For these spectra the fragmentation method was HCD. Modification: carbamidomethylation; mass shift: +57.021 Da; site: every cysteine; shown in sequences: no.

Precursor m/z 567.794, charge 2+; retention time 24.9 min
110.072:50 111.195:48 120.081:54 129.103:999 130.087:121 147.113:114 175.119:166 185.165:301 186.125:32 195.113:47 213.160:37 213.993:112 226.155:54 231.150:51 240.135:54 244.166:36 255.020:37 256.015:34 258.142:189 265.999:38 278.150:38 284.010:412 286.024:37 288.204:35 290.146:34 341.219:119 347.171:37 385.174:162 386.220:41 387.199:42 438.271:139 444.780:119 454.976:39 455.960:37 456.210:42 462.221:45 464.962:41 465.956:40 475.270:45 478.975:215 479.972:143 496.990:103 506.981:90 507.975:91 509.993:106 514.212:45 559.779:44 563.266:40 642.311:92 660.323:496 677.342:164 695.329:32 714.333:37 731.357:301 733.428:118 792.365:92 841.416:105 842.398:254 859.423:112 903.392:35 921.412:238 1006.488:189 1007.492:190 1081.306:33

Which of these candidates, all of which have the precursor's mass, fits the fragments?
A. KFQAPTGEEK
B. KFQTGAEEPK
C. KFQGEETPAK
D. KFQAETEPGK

Candidate A. In terms of matched b and y ions, the counts are 8 for A, 5 for B, 4 for C and 6 for D.

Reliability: confident, 99%
Annotation: [(147.113, "y(1) +K"), (462.221, "y(4) +GEE"), (563.266, "y(5) +T"), (660.323, "y(6) +P"), (731.357, "y(7) +A"), (1006.488, "y(9) +FQ"), (475.270, "b(4)"), (859.423, "b(8)"), (129.103, "y(1)-H2O"), (130.087, "y(1)-NH3"), (258.142, "y(2)-H2O"), (642.311, "y(6)-H2O"), (714.333, "y(7)-NH3"), (386.220, "b(3)-H2O"), (387.199, "b(3)-NH3"), (278.150, "b(5)-NH3++"), (841.416, "b(8)-H2O"), (842.398, "b(8)-NH3"), (347.171, "int(FQA)"), (385.174, "int(PTGE)"), (120.081, "immonium F"), (1007.492, "y(9) isotope")]